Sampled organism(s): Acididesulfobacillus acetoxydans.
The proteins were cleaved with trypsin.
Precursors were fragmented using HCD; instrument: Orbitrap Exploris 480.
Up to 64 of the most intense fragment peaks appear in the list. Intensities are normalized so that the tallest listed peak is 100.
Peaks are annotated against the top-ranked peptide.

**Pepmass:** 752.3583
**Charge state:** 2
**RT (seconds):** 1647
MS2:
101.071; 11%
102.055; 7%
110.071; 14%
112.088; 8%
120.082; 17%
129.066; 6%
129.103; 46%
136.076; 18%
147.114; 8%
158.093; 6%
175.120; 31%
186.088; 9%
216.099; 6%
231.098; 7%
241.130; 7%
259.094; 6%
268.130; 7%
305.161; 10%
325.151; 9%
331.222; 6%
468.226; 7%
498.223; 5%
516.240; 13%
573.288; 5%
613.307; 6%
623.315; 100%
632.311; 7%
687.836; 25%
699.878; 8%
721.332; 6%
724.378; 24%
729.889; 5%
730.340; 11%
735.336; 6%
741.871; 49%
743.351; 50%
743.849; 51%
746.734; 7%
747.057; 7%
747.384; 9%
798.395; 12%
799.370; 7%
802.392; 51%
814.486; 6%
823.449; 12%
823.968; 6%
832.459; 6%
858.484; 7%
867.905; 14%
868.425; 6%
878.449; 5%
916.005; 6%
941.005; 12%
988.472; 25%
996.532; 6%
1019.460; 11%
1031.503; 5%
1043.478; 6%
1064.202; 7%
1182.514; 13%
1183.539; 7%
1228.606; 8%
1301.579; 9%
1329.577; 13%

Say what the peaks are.
175.120,y1 +R
802.392,y6
988.472,y7 +W
623.315,y9²⁺ +TR
687.836,y10²⁺ +E
259.094,b2 +EE
516.240,b4 +TR
799.370,b6 +WP
1019.460,b8 +GY
1182.514,b9 +Y
158.093,y1-NH3
305.161,y2-NH3
468.226,y3-NH3
1228.606,y9-NH3
102.055,a1
231.098,a2
743.351,parent-H2O²⁺
743.849,parent-NH3²⁺
112.088,R-NH3 immonium
120.082,F immonium
136.076,Y immonium

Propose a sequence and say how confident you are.
* EETRWPGYYFR	firm, 99%

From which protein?
Adenylyl-sulfate reductase (DEACI_0465, A0A8S0XAH9), residues 579 to 589.

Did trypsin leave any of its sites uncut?
1 missed: after R4.

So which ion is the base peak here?
m/z 623.315 is due to y9²⁺, that is, the last 9 residues (TRWPGYYFR), charge 2+.